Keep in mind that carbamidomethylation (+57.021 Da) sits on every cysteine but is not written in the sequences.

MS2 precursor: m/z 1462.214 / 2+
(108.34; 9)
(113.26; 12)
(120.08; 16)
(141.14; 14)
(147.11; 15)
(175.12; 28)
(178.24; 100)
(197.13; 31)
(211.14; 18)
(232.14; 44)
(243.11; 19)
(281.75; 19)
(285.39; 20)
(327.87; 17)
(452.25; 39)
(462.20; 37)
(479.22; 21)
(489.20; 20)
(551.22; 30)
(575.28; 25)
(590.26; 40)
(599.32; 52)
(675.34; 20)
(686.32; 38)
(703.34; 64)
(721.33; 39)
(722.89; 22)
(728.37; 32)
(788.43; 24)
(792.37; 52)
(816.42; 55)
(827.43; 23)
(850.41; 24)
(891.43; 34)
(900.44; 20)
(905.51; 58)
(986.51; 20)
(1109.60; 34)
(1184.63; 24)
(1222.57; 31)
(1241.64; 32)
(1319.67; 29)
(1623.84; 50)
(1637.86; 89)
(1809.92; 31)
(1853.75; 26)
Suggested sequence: IPSYNQLFSGDPVWATLEIAGLGM[+15.9949]DGR
Probability correct: 90%
Modifications: oxidation on M24 | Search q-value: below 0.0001 | Protein match: Formate acetyltransferase (pflB, A0A2A6EG66) | Position in protein: 313-339 | Observed mass: 2922.413 Da | Order not shown by the fragments: I1-P2, S3-N5, F8-D11, P12-W14, A15-I19, G21-L22, G23-D25
Assigned peaks:
y16-64 1637.86
b6 703.34
b7 816.42
y8 792.37
y2 232.14
PSYNQ internal 590.26
y7 721.33
b6-17 686.32
PSYN internal 462.20
y8-64 728.37
b11 1222.57
y18-64 1809.92
y5 551.22
y13 1319.67
y1 175.12
b5 575.28
a7 788.43
y12-64 1184.63
y17-17^2 900.44
b2 211.14
imm(F) 120.08

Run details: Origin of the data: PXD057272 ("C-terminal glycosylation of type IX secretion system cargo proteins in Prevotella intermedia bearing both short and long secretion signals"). Species of origin: Prevotella intermedia ATCC 25611 = DSM 20706. Recorded for this sample: strain: ATCC 25611; medium: brain-heart infusion and tryptic soy broth with hemin, vitamin K and cysteine; time: 24 h growth. Enzymatic digestion was performed using trypsin. The data come from Orbitrap Fusion Lumos.